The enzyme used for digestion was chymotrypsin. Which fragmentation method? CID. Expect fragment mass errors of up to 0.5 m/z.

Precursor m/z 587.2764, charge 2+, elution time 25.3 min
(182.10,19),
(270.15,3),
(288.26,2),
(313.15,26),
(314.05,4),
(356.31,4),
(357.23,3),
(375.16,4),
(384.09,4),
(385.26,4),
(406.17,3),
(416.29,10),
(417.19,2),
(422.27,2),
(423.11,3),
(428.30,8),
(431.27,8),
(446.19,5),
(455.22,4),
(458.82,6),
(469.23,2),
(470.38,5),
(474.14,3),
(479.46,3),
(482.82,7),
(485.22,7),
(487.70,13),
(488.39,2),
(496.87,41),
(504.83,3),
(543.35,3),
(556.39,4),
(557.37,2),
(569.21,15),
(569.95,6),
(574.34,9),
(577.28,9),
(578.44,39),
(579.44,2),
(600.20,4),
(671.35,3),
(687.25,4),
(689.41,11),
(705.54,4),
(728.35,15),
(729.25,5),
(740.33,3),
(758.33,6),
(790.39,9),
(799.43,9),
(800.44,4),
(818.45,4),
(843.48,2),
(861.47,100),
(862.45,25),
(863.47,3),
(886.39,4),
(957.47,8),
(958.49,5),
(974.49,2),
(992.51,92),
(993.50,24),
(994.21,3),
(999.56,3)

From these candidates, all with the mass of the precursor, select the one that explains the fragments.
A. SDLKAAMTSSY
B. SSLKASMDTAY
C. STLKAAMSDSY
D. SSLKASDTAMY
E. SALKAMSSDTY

SSLKASDTAMY, labeled D. Per candidate, the matched b and y ions number 6 for A, 15 for B, 6 for C, 20 for D and 7 for E.

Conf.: firm, 99%
Ion assignments: b9 861.47 | b10 992.51 | b10++ 496.87 | p-H2O++ 578.44 | y2 313.15 | b9 13C 862.45 | b10 13C 993.50 | y1 182.10 | b7 689.41 | b4 416.29 | b8 790.39 | b6 574.34 | y4 485.22 | y7 758.33 | b5-NH3 470.38 | b6-H2O 556.39 | y6 687.25 | y8 886.39 | y3 384.09 | y5 600.20 | y9 999.56 | b7-H2O 671.35 | b3-H2O 270.15 | y7-H2O 740.33 | b4 13C 417.19 | b3 288.26 | b9-H2O 843.48 | b10-H2O 974.49 | b5-H2O 469.23